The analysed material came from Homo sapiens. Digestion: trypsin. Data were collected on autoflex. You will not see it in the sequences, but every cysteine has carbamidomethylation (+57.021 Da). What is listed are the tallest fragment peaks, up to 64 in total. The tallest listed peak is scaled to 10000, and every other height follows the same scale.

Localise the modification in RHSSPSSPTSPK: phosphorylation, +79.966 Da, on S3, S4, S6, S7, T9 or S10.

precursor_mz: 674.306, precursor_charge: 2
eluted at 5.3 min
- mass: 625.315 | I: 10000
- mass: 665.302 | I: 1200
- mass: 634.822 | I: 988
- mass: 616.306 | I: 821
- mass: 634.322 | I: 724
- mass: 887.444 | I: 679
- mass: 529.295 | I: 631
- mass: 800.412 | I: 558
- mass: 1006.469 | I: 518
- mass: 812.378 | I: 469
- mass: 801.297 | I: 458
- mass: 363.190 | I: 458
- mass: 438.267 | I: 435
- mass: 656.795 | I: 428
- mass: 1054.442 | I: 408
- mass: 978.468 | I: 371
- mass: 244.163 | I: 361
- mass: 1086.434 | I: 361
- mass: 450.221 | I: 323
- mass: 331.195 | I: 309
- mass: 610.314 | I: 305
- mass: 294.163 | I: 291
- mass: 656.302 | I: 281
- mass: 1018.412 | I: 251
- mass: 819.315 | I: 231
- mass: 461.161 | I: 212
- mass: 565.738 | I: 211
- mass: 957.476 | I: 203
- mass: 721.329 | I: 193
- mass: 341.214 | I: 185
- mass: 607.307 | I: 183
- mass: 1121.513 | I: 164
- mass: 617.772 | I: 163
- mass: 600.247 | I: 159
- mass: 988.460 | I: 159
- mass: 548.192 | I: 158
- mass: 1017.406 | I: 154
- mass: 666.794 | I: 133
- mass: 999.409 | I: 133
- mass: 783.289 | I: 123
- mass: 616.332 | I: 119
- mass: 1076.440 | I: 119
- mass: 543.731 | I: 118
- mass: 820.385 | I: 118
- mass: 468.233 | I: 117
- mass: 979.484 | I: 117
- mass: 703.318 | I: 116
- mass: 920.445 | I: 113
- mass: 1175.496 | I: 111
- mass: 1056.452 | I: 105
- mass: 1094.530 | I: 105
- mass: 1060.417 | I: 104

Modification site S3, peptide RHS[Phospho]SPSSPTSPK. Judged by b3 at 461.161 and y9 at 887.444, the fit is to S3 and not to S4. b3 at 461.161, y8 at 800.412 and y9 at 887.444: consistent with S3, not with S6. A modification at S3 accounts for b3 at 461.161, y8 at 800.412 and y9 at 887.444, whereas one at S7 does not.

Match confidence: 98%
Assigned peaks: 244.163: y2, 331.195: y3, 529.295: y5, 616.332: y6, 800.412: y8, 887.444: y9, 1054.442: y10, 294.163: b2, 461.161: b3, 548.192: b4, 819.315: b7, 1017.406: b9, 363.190: b3-H3PO4, 450.221: b4-H3PO4, 721.329: b7-H3PO4, 801.297: b7-H2O, 999.409: b9-H2O, 1006.469: b10-H3PO4, 1086.434: b10-H2O, 625.315: precursor-H3PO4++, 665.302: precursor-H2O++